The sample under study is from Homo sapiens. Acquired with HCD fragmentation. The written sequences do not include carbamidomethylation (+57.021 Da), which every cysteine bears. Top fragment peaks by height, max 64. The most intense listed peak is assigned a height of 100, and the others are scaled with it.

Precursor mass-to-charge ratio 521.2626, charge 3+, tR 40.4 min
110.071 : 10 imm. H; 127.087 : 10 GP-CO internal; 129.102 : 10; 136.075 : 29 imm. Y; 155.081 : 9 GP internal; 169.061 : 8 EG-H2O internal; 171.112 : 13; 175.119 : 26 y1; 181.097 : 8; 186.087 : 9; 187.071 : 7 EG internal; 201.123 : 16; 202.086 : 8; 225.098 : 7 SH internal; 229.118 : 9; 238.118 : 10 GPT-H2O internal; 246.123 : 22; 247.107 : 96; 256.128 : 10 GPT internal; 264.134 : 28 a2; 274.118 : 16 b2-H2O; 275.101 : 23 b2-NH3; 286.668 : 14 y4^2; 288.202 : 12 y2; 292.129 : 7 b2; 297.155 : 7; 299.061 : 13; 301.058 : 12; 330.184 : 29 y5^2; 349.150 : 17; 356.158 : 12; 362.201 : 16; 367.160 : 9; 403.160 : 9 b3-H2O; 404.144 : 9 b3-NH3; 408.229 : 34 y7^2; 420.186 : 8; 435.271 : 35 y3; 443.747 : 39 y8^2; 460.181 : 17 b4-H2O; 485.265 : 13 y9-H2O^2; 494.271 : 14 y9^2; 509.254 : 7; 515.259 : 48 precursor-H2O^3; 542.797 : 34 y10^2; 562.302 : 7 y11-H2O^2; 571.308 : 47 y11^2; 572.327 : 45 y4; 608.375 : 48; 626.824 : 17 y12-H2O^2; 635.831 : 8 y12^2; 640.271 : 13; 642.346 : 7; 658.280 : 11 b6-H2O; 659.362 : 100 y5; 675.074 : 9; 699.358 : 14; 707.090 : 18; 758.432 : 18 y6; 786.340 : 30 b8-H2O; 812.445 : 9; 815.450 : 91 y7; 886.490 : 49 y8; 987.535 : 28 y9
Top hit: QYEGPTAGVSHFLR (firm, 99%)
Modified residues: none
Precursor mass error: -1.6 ppm
Explained intensity: 70%
Source protein: Interleukin-12 receptor subunit beta-1 (IL12RB1, P42701)
Location: 65-78
Precursor neutral mass: 1560.766 Da
Order not shown by the fragments: Q1-Y2